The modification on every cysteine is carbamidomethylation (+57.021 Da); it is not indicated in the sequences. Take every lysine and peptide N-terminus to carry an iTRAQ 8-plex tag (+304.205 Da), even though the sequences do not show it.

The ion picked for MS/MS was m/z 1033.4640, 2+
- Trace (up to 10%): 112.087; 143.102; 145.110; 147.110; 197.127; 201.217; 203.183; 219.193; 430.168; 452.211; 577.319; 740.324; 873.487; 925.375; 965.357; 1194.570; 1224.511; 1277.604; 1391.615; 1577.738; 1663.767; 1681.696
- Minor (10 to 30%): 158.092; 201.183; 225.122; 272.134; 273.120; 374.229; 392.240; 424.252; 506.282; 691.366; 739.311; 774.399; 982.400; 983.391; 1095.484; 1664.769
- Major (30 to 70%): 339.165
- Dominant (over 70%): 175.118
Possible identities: {"SNANT[Phospho]VIGGEGGGFMDR": 0.99}
Modified residues: phosphorylation on T5 | Elemental formula: C75[13C]7H133N25[15N]O32PS | Calculated mass: 2064.9243 Da | Precursor mass error: -5.2 ppm | Intensity explained: 58% | Bonds covered: 10 of 16 | Species: Phaeodactylum tricornutum | Precursor neutral mass: 2064.913 Da | Order not shown by the fragments: G9-E10, G11-D16
Ions assigned:
112.09,immonium R-NH3
158.09,y1-NH3
175.12,y1
272.13,y2-H2O
273.12,y2-NH3
392.24,b1
506.28,b2
577.32,b3
691.37,b4
739.31,y7
774.40,b5-H3PO4
925.38,y9
965.36,y10-NH3
982.40,y10
1095.48,y11
1194.57,y12
1277.60,y13-H3PO4
1391.62,y14-H3PO4

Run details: In terms of species, the sample is from Phaeodactylum tricornutum. Recorded for this sample: material: cells. Protease for the digest: trypsin. Spectrometer: LTQ Orbitrap Velos.